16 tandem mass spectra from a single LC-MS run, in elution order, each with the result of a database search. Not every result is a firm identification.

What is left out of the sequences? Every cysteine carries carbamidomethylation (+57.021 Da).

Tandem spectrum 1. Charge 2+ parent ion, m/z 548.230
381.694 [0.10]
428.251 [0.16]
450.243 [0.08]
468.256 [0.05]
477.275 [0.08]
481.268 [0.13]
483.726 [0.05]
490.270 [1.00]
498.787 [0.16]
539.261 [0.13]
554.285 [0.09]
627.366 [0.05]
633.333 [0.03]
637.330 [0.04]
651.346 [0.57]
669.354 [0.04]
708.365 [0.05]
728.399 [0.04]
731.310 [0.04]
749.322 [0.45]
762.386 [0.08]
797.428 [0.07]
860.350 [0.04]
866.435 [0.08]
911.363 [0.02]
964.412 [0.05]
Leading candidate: MSQPGS[Phospho]PSPK
Probability correct: 90%
Chemical formula: C42H71N12O18PS | Share of listed intensity explained: 40% | Protein match: Chromodomain-helicase-DNA-binding protein 4 (CHD4, Q14839) | Residues: 1530-1539 | Neutral mass: 1094.445 Da
Ions assigned: 428.25: y4; 749.32: y7; 964.41: y9; 554.29: y6-H3PO4; 651.35: y7-H3PO4; 731.31: y7-H2O; 860.35: y8-NH3; 866.44: y9-H3PO4

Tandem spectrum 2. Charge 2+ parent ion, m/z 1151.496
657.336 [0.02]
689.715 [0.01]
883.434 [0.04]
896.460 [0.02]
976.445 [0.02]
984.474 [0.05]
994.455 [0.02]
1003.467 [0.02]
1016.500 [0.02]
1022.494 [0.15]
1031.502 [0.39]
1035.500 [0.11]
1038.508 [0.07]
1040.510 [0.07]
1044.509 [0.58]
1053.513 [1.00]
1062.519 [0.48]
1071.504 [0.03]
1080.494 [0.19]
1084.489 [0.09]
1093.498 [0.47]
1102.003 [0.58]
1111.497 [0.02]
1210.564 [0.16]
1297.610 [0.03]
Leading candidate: KRPTSTS[Phospho]S[Phospho]SPETPEFSTFR
Probability correct: 10%
Close rivals: KRPTS[Phospho]TS[Phospho]SSPETPEFSTFR (10%); KRPTS[Phospho]TSS[Phospho]SPETPEFSTFR (10%); KRPTSTSS[Phospho]S[Phospho]PETPEFSTFR (5%); anything else (65%)
Neutral mass: 2300.977 Da
Ions assigned, taking the likeliest candidate: 657.34: y5; 883.43: y7; 984.47: y8; 1210.56: y10; 1297.61: y11; 994.46: b9-H3PO4

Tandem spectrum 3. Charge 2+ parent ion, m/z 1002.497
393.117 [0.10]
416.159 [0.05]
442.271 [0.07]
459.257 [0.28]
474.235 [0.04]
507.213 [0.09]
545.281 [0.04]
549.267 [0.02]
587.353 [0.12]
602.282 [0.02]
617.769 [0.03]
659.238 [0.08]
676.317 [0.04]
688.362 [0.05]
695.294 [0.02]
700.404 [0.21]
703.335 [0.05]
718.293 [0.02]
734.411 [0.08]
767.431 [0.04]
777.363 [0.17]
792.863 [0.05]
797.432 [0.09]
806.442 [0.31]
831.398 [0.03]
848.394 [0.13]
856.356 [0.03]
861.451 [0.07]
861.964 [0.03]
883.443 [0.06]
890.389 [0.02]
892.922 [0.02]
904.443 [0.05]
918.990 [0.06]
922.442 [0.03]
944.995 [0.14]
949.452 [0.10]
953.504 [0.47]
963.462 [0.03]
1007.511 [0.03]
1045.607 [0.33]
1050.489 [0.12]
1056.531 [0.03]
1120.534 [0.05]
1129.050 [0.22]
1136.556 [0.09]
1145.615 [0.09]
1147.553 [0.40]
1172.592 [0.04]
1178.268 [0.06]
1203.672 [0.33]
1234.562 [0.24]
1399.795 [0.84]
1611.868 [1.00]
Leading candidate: S[Phospho]PQPDPVGTPTIFKPQSK
Probability correct: 90%
Chemical formula: C87H139N22O30P | Share of listed intensity explained: 59% | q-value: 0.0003 | Protein match: Proliferation marker protein Ki-67 (MKI67, P46013) | Residues: 2223-2240 | Neutral mass: 2002.979 Da
Ions assigned: 459.26: y4; 587.35: y5; 1045.61: y9; 1203.67: y11; 1399.80: y13; 700.40: y13^2+; 1611.87: y15; 806.44: y15^2+; 918.99: y17^2+; 393.12: b3; 797.43: y15-H2O^2+; 861.96: y16-NH3^2+; 703.34: b7-H3PO4; 1172.59: b12-H3PO4; 953.50: p-H3PO4^2+

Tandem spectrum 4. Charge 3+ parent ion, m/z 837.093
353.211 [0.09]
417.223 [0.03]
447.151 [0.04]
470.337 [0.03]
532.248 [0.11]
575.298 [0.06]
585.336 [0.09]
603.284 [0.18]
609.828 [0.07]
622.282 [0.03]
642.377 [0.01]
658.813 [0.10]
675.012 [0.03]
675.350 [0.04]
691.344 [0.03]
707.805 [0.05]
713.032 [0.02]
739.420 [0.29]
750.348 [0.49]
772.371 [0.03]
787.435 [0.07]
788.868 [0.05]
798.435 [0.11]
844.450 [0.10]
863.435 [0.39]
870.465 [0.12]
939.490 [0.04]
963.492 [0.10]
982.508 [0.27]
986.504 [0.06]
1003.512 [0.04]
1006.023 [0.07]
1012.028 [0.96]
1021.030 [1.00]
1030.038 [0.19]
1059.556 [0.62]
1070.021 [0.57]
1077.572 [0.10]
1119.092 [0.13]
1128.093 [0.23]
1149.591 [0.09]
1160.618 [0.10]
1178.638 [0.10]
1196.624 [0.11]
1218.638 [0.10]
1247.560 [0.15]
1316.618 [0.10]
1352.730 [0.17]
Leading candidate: GVTIPYRPKPSSS[Phospho]PVIFAGGQDR
Probability correct: 70%
Close rivals: GVTIPYRPKPSS[Phospho]SPVIFAGGQDR (10%); GVTIPYRPKPS[Phospho]SSPVIFAGGQDR (5%)
Protein match: Poly(rC)-binding protein 2 (PCBP2, Q15366) | Residues: 177-199 | Neutral mass: 2508.257 Da
Ions assigned, taking the likeliest candidate: 532.25: y5; 603.28: y6; 750.35: y7; 863.44: y8; 1059.56: y10; 1070.02: y19^2+; 1021.03: y19-H3PO4^2+; 1077.57: y20-H3PO4^2+; 1128.09: y21-H3PO4^2+; 1352.73: b13-H3PO4; 1119.09: b22-H3PO4^2+; 417.22: int PYR; 585.34: int PVIFAG; 739.42: int PYRPKP

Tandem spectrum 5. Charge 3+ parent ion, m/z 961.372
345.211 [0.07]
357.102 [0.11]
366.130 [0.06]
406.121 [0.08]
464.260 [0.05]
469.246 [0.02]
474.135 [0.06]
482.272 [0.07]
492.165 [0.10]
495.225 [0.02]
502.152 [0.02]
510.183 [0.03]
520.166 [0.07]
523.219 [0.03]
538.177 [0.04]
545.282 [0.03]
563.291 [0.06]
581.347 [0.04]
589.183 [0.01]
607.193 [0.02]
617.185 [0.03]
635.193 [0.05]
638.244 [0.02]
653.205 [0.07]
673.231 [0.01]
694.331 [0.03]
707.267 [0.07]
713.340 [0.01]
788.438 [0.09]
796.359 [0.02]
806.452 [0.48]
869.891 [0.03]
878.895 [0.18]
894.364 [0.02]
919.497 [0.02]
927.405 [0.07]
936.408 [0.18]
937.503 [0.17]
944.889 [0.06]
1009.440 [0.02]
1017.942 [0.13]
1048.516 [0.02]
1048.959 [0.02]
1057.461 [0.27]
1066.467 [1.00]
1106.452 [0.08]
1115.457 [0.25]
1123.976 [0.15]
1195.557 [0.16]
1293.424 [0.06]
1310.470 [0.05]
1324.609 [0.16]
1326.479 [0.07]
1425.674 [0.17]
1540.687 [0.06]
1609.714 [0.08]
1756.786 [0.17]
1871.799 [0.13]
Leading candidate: DGDSYDPYDFS[Phospho]DTEEEMPQVHTPK
Probability correct: 99%
Chemical formula: C120H169N28O51PS | Share of listed intensity explained: 79% | Protein match: DNA replication licensing factor MCM3 (MCM3, P25205) | Residues: 701-724 | Neutral mass: 2881.094 Da
Ions assigned: 345.21: y3; 482.27: y4; 581.35: y5; 806.45: y7; 937.50: y8; 469.25: y8^2+; 1195.56: y10; 1324.61: y11; 1425.67: y12; 713.34: y12^2+; 1540.69: y13; 1115.46: y18^2+; 538.18: b5; 653.21: b6; 464.26: y4-H2O; 788.44: y7-H2O; 919.50: y8-H2O; 1048.52: y9-H2O; 1609.71: y14-H3PO4; 1756.79: y15-H3PO4; 878.90: y15-H3PO4^2+; 1871.80: y16-H3PO4; 936.41: y16-H3PO4^2+; 1017.94: y17-H3PO4^2+; 1066.47: y18-H3PO4^2+; 1106.45: y18-H2O^2+; 1123.98: y19-H3PO4^2+; 357.10: b4-H2O; 520.17: b5-H2O; 635.19: b6-H2O; 510.18: a5; 366.13: int DSY; 523.22: int PYDF; 563.29: int PQVHT

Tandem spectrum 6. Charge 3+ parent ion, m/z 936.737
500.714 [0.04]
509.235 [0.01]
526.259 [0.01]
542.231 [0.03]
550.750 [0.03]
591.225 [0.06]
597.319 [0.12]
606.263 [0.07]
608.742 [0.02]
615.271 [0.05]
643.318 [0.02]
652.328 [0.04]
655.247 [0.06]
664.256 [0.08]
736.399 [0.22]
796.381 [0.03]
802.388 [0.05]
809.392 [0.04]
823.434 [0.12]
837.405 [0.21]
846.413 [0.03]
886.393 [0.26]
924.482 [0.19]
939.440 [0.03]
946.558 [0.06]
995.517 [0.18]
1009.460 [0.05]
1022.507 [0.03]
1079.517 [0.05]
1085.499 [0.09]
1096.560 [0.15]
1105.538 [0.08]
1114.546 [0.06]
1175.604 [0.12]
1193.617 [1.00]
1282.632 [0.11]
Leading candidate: [Acetyl]-MDPPS[Phospho]PSRTS[Phospho]QTQPTATSPLTSYR
Probability correct: 25%
Close rivals: [Acetyl]-MDPPS[Phospho]PS[Phospho]RTSQTQPTATSPLTSYR (20%); [Acetyl]-MDPPS[Phospho]PSRT[Phospho]SQTQPTATSPLTSYR (15%); [Acetyl]-MDPPS[Phospho]PSRTSQT[Phospho]QPTATSPLTSYR (10%); anything else (30%)
Neutral mass: 2807.189 Da
Ions assigned, taking the likeliest candidate: 526.26: y4; 736.40: y6; 823.43: y7; 924.48: y8; 995.52: y9; 1096.56: y10; 1193.62: y11; 597.32: y11^2+; 509.24: y4-NH3; 1175.60: y11-H2O; 652.33: y12-H2O^2+

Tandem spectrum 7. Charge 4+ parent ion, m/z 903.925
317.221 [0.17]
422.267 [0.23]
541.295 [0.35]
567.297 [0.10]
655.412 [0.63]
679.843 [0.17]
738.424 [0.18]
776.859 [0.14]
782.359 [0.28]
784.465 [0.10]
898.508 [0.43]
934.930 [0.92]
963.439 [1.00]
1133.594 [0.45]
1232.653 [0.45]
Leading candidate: KPPVPLDWAEVQSQGEETNAS[Phospho]DQQNEPQLGLK
Probability correct: 35%
Close rivals: KPPVPLDWAEVQS[Phospho]QGEETNASDQQNEPQLGLK (15%); KPPVPLDWAEVQSQGEET[Phospho]NASDQQNEPQLGLK (5%); anything else (45%)
Neutral mass: 3611.671 Da
Ions assigned, taking the likeliest candidate: 317.22: y3; 655.41: y6; 784.47: y7; 898.51: y8; 1133.59: b10; 567.30: b10^2+; 1232.65: b11

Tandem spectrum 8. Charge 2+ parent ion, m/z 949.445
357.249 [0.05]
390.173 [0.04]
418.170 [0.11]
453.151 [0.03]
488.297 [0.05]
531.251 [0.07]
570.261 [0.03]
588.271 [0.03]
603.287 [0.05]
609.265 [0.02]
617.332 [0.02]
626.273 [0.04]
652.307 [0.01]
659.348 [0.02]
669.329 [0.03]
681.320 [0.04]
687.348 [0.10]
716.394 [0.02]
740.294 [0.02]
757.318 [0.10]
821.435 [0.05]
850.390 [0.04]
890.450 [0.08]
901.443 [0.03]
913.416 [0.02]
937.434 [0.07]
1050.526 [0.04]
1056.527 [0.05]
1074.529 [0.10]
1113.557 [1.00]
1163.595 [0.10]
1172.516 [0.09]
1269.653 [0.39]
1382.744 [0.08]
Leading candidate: S[Phospho]NSFIGVPNGEVEMPLK
Probability correct: 65%
Close rivals: SNS[Phospho]FIGVPNGEVEMPLK (30%)
Protein match: Tudor domain-containing protein 3 (TDRD3, Q9H7E2) | Residues: 487-503 | Neutral mass: 1896.875 Da
Ions assigned, taking the likeliest candidate: 357.25: y3; 488.30: y4; 617.33: y5; 716.39: y6; 1113.56: y10; 1269.65: y12; 1382.74: y13; 418.17: b4-H3PO4; 531.25: b5-H3PO4; 588.27: b6-H3PO4; 687.35: b7-H3PO4; 626.27: int PNGEVE

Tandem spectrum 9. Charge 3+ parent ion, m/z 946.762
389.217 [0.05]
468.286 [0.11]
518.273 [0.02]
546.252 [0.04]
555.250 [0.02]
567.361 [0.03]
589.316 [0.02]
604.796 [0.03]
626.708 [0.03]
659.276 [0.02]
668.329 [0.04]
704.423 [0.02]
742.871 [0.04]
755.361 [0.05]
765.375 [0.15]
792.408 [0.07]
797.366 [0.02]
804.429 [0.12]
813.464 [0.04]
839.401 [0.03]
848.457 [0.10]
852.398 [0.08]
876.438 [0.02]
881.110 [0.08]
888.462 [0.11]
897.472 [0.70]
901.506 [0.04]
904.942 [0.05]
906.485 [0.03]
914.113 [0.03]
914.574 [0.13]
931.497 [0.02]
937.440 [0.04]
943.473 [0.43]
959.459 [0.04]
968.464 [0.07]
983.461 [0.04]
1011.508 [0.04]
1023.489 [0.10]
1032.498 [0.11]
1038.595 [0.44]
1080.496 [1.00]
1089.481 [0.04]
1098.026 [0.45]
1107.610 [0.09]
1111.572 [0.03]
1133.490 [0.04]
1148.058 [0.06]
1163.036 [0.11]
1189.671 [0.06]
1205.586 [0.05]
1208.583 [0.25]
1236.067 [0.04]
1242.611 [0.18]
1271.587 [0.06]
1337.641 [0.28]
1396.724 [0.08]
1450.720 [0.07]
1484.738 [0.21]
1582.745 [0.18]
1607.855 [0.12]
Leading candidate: S[Phospho]LSFEMQQDELIEKPMSPMQYAR
Probability correct: 55%
Close rivals: SLS[Phospho]FEMQQDELIEKPMSPMQYAR (30%)
Protein match: Influenza virus NS1A-binding protein (IVNS1ABP, Q9Y6Y0) | Residues: 336-358 | Neutral mass: 2837.264 Da
Ions assigned, taking the likeliest candidate: 668.33: y5; 765.38: y6; 852.40: y7; 983.46: y8; 1080.50: y9; 1208.58: y10; 604.80: y10^2+; 1337.64: y11; 1450.72: y12; 968.46: y16^2+; 1032.50: y17^2+; 1098.03: y18^2+; 1236.07: y20^2+; 959.46: y16-H2O^2+; 1023.49: y17-H2O^2+; 546.25: b5-H3PO4; 914.11: p-H3PO4^3+

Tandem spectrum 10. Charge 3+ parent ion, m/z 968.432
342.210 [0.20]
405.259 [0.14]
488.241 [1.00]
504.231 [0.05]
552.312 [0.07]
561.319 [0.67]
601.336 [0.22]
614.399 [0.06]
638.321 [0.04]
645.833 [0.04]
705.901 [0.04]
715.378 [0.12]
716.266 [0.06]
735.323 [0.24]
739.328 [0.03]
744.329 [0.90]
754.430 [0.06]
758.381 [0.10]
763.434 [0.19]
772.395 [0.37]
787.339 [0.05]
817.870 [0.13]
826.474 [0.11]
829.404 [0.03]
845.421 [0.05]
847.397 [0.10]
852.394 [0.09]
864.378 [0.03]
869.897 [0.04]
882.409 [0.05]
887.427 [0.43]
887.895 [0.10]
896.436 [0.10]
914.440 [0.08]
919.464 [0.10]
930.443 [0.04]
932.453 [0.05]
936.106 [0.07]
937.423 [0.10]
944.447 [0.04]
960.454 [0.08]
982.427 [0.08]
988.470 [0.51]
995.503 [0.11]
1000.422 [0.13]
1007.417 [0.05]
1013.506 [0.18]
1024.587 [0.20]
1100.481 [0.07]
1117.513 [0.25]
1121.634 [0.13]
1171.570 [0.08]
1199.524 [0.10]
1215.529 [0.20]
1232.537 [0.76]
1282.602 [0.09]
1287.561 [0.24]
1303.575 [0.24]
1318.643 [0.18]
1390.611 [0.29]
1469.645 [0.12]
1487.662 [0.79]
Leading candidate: LLDLSDSTSVAS[Phospho]FPSADETDGNLPESR
Probability correct: 95%
Chemical formula: C118H188N31O52P | Share of listed intensity explained: 66% | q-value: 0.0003 | Protein match: Rho-associated protein kinase 1 (ROCK1, Q13464) | Residues: 1094-1120 | Neutral mass: 2902.274 Da
Ions assigned: 488.24: y4; 601.34: y5; 715.38: y6; 772.40: y7; 887.43: y8; 988.47: y9; 1117.51: y10; 1232.54: y11; 1303.58: y12; 1390.61: y13; 1487.66: y14; 744.33: y14^2+; 817.87: y15^2+; 845.42: b8; 932.45: b9; 1100.48: y10-NH3; 1215.53: y11-NH3; 1469.65: y14-H2O; 735.32: y14-H2O^2+; 887.90: y17-H3PO4^2+; 937.42: y18-H3PO4^2+; 914.44: b9-H2O; 1013.51: b10-H2O; 1171.57: b12-H3PO4; 1318.64: b13-H3PO4

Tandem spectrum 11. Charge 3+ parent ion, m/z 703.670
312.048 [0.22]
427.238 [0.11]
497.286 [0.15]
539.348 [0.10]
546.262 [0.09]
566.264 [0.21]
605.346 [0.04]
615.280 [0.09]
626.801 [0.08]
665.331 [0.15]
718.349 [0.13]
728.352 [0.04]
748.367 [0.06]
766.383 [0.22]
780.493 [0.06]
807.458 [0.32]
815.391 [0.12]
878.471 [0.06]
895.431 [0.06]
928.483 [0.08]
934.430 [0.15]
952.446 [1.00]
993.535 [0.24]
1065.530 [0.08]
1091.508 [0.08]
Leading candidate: TVLDTS[Phospho]YALIGETVNNYR
Probability correct: 35%
Close rivals: T[Phospho]VLDTSYALIGETVNNYR (20%); TVLDT[Phospho]SYALIGETVNNYR (20%); TVLDTSY[Phospho]ALIGETVNNYR (15%)
Protein match: Centromere protein C (CENPC, Q03188) | Residues: 379-396 | Neutral mass: 2107.988 Da
Ions assigned, taking the likeliest candidate: 566.26: y4; 665.33: y5; 766.38: y6; 895.43: y7; 952.45: y8; 1065.53: y9; 748.37: y6-H2O; 934.43: y8-H2O

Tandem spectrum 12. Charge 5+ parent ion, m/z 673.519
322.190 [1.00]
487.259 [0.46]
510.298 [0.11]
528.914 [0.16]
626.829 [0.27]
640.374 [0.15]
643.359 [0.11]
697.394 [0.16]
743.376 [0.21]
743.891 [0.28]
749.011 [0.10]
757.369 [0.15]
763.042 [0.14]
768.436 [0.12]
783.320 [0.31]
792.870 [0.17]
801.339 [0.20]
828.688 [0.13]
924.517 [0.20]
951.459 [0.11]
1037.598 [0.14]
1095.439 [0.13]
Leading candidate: RVVLGDGVQLPPGDYSTT[Phospho]PGGTLFSTT[Phospho]PGGTR
Probability correct: 15%
Close rivals: RVVLGDGVQLPPGDYSTTPGGTLFS[Phospho]TT[Phospho]PGGTR (5%); RVVLGDGVQLPPGDYS[Phospho]TTPGGTLFSTT[Phospho]PGGTR (5%); anything else (75%)
Neutral mass: 3362.559 Da
Ions assigned, taking the likeliest candidate: 487.26: y5; 640.37: b6; 697.39: b7; 924.52: b9; 1037.60: b10; 510.30: b10-H2O^2+

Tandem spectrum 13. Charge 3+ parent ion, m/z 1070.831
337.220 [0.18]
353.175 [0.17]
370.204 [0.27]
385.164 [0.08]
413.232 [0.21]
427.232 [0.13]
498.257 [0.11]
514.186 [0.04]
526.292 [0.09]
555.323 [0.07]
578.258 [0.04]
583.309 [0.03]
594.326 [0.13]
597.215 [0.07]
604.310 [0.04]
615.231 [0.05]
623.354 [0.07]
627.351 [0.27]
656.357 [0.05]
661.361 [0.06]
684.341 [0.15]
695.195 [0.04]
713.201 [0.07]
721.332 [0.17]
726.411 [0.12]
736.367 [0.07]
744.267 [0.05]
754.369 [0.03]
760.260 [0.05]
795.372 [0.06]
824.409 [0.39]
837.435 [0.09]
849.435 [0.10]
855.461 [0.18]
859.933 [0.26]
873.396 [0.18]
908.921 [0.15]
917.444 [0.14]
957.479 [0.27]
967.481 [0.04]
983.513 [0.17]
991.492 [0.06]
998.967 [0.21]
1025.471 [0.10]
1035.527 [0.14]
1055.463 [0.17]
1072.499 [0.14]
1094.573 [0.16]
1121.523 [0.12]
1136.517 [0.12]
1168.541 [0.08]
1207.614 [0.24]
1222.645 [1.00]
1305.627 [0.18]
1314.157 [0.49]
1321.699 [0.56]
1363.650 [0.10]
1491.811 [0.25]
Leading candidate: QLQPASELWSS[Phospho]DGAAGLVGS[Phospho]LQEVTIHEK
Probability correct: 45%
Close rivals: QLQPASELWS[Phospho]SDGAAGLVGS[Phospho]LQEVTIHEK (35%); QLQPAS[Phospho]ELWSSDGAAGLVGS[Phospho]LQEVTIHEK (5%)
Protein match: Anaphase-promoting complex subunit 1 (ANAPC1, Q9H1A4) | Residues: 41-69 | Neutral mass: 3209.471 Da
Ions assigned, taking the likeliest candidate: 526.29: y4; 627.35: y5; 726.41: y6; 855.46: y7; 983.51: y8; 370.20: b3; 754.37: b7; 837.44: y7-H2O; 583.31: y10-H3PO4^2+; 1222.65: y11-H3PO4; 1321.70: y12-H3PO4; 661.36: y12-H3PO4^2+; 1491.81: y14-H3PO4; 353.18: b3-NH3; 736.37: b7-H2O; 849.44: b8-H2O; 1035.53: b9-H2O; 498.26: int PASEL

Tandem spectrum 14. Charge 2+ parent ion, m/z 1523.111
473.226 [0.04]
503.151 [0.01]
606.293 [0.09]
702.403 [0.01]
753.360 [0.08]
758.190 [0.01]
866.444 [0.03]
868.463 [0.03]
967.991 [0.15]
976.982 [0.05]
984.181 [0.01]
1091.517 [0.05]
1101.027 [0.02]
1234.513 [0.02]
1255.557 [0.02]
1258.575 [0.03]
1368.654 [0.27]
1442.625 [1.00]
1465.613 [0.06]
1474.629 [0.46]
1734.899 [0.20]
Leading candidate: [Acetyl]-M[Oxidation]EDSMDMDMS[Phospho]PLRPQNYLFGCELK
Probability correct: 55%
Close rivals: [Acetyl]-M[Oxidation]EDS[Phospho]MDMDMSPLRPQNYLFGCELK (15%); [Acetyl]-MEDS[Phospho]M[Oxidation]DMDMSPLRPQNYLFGCELK (10%); [Acetyl]-MEDS[Phospho]MDM[Oxidation]DMSPLRPQNYLFGCELK (5%)
Protein match: Nucleophosmin (NPM1, P06748) | Residues: 1-24 | Neutral mass: 3044.207 Da
Ions assigned, taking the likeliest candidate: 606.29: y5; 753.36: y6; 866.44: y7; 1368.65: y11; 1734.90: y14; 967.99: y16-H3PO4^2+

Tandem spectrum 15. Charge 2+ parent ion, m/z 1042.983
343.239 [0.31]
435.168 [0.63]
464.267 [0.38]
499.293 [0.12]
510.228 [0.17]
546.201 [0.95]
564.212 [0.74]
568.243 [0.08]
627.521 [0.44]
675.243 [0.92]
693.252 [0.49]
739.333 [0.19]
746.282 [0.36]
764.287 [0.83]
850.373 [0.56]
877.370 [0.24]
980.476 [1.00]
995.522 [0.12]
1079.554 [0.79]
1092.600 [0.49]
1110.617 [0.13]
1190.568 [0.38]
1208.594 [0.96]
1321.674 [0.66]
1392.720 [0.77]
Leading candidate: [Gln->pyro-Glu]-QMGYTEAIEVIQAASS[Phospho]PVK
Probability correct: 95%
Chemical formula: C88H142N21O33PS | Share of listed intensity explained: 83% | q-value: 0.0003 | Protein match: Nuclear factor NF-kappa-B p105 subunit (NFKB1, P19838) | Residues: 878-896 | Neutral mass: 2083.951 Da
Ions assigned: 343.24: y3; 510.23: y4; 739.33: y7; 980.48: y9; 1079.55: y10; 1208.59: y11; 1321.67: y12; 1392.72: y13; 564.21: b5; 693.25: b6; 764.29: b7; 877.37: b8; 499.29: y5-H3PO4; 850.37: y8-NH3; 1110.62: y11-H3PO4; 1190.57: y11-H2O; 546.20: b5-H2O; 675.24: b6-H2O; 746.28: b7-H2O

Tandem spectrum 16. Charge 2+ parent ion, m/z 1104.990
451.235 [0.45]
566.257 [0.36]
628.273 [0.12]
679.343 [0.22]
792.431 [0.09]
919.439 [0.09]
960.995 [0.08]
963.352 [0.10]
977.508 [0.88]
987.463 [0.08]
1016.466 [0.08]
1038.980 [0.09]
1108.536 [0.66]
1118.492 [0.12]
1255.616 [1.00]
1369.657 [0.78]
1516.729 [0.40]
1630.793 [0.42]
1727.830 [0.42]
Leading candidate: SNIS[Phospho]PNFNFMGQLLDFER
Probability correct: 80%
Close rivals: S[Phospho]NISPNFNFMGQLLDFER (20%)
Neutral mass: 2207.965 Da
Ions assigned, taking the likeliest candidate: 451.24: y3; 566.26: y4; 679.34: y5; 792.43: y6; 977.51: y8; 1108.54: y9; 1255.62: y10; 1369.66: y11; 1516.73: y12; 1630.79: y13; 1727.83: y14

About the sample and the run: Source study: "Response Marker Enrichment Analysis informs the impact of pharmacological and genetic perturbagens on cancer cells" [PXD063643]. Species of origin: Homo sapiens. This study builds and validates an enrichment method, Response Marker Enrichment Analysis, for inferring the effects of drugs on cancer cells from proteomics data. In this phosphoproteomics set, three acute myeloid leukaemia cell lines (P31/FUJ, MV4-11, HL-60) were treated with cytarabine for 2, 6 or 24 hours or left as controls, in triplicate, to build compound activity marker signatures. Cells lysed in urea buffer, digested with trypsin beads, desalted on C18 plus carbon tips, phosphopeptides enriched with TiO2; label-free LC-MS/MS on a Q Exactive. Sample conditions: strain: P31/FUJ; material: acute myeloid leukaemia cell line cells; health: acute myeloid leukaemia; treatment: cytarabine; dose: 2 µM; time: 24 h; extract: phosphopeptide enrichment (TiO2). Protease for the digest: trypsin. The instrument used was Q Exactive.